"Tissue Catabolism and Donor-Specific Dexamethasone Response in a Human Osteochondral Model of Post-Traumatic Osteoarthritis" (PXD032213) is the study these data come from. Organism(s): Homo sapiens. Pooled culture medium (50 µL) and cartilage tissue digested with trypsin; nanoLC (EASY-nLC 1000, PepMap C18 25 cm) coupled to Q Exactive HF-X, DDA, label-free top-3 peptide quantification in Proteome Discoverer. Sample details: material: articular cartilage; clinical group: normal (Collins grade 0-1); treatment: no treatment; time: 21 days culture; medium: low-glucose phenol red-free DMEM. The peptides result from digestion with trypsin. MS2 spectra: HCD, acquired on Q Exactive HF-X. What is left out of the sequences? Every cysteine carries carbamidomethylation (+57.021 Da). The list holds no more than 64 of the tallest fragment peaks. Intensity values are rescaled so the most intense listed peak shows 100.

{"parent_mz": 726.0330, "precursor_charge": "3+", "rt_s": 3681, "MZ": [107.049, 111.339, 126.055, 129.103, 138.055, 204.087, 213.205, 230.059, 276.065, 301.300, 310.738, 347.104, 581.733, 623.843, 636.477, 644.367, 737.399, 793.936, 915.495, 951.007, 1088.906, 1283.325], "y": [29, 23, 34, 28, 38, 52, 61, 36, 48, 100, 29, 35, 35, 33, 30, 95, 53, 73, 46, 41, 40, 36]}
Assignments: y11^2+ 644.367; y13^2+ +AD 737.399; y14^2+ +L 793.936; y16^2+ +GW 915.495; y17^2+ +A 951.007; b2 +CD 276.065; b3 +A 347.104
Candidates, best first:
#1 CDAGWLADGSVRYPISRPR: highly likely, 90%
Calculated monoisotopic mass: 2175.0644 Da
Explained intensity: 39%
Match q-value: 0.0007
Protein's organism: Homo sapiens
Residues whose order the peaks leave open: C1-D2, G4-W5, A7-D8, G9-R19